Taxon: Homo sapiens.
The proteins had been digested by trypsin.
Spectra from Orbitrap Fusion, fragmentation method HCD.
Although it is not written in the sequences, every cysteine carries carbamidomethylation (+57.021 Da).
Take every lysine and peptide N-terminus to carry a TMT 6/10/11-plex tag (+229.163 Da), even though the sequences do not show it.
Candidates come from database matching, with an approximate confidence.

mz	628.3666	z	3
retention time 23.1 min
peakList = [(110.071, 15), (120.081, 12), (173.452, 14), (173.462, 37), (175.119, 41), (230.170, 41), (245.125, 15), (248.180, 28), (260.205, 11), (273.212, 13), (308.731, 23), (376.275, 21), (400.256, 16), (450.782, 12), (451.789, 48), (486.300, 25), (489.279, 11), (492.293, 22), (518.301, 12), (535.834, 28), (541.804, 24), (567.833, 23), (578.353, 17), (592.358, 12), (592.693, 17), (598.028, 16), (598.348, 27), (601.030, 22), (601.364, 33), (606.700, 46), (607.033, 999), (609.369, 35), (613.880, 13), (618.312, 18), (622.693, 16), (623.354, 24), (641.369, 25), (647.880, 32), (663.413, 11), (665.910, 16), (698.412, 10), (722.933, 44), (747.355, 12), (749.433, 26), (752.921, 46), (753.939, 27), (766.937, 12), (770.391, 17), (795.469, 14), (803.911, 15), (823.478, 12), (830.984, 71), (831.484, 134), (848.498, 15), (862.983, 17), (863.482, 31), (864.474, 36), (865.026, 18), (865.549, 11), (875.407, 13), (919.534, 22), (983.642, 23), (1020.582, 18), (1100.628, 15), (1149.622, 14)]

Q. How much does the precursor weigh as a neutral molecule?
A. Applying (m/z − 1.00728) × 3 yields 1882.078 Da.

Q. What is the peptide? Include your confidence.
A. {"M(+15.99)KETAVFINISR": "99%"}

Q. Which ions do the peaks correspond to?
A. {"y1": 175.119, "y4": 489.279, "y6": 749.433, "y7": 848.498, "y8": 919.534, "y9": 1020.582, "y10": 1149.622, "y11++": 753.939, "b5++": 518.301, "b6++": 567.833, "b7++": 641.369, "y2-NH3": 245.125, "parent-CH4SO+++": 607.033, "parent-NH3+++": 622.693, "imm F": 120.081, "intact tag": 230.170}

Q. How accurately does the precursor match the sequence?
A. Computed m/z 628.3657, giving +1.5 ppm error.

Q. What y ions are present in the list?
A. y1, y4, y6, y7, y8, y9, y10 and y11.